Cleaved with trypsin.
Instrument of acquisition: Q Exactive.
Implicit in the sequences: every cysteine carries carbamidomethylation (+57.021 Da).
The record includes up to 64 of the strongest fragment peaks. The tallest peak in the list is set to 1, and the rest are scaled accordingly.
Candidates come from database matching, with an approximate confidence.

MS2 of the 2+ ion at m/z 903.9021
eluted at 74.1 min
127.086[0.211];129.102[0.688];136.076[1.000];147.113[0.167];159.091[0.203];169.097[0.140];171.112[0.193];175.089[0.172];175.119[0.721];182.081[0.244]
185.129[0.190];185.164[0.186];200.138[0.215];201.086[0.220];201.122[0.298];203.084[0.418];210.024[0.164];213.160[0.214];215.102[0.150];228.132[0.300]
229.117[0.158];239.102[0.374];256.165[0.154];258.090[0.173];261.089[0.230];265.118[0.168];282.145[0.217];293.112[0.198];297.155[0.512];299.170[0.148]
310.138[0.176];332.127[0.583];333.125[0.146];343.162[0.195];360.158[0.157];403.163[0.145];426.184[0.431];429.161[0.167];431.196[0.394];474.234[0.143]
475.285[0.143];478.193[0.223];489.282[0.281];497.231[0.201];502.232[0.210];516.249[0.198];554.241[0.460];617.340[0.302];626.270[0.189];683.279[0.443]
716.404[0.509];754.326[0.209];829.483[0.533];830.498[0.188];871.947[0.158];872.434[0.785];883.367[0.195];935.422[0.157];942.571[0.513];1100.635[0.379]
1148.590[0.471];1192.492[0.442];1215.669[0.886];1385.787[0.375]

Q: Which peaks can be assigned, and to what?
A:
182.081 → y1
239.102 → y2
310.138 → y3
1192.492 → y11
203.084 → b2
332.127 → b3
431.196 → b4
502.232 → b5
175.089 → a2
474.234 → a5
297.155 → PAQ internal
360.158 → MEV internal
497.231 → PAQEA internal
554.241 → PCPAQ internal
683.279 → PCPAQE internal
136.076 → imm(Y)

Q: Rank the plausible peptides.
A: AMEVALPCPAQEAEAGY - 99%

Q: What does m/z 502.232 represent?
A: The annotation at m/z 502.232 is b5, which stands for the first 5 residues (AMEVA), charge 1+.